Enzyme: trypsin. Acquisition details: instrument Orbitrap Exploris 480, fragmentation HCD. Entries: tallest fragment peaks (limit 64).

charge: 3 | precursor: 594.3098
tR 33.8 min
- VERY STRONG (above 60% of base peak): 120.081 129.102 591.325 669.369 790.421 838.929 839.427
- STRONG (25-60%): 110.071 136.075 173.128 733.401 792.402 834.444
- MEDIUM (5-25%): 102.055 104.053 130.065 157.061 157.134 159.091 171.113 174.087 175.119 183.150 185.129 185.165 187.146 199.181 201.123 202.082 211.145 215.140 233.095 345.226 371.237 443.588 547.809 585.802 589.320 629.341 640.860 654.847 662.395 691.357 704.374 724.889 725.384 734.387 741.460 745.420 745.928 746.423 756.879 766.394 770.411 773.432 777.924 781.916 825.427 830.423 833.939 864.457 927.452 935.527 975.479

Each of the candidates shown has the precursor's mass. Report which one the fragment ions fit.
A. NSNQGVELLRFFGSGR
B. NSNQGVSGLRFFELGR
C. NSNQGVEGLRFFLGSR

Which one? B, NSNQGVSGLRFFELGR. b and y ions that find a matching peak: 8 for A, 10 for B and 8 for C.

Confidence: 0.99
Fragment annotation:
- Imm-E, 102.06
- Imm-F, 120.08
- a2, 174.09
- y1, 175.12
- b2, 202.08
- y3, 345.23
- y9(2+), 547.81
- y10(2+), 591.33
- y11(2+), 640.86
- y12(2+), 669.37
- y13-17(2+), 724.89
- y13-17(2+) M+1, 725.38
- y13(2+), 733.40
- b14-18(2+), 766.39
- y14-17(2+), 781.92
- y14(2+), 790.42
- y15-17(2+), 825.43
- y15(2+), 833.94
- y15(2+) M+1, 834.44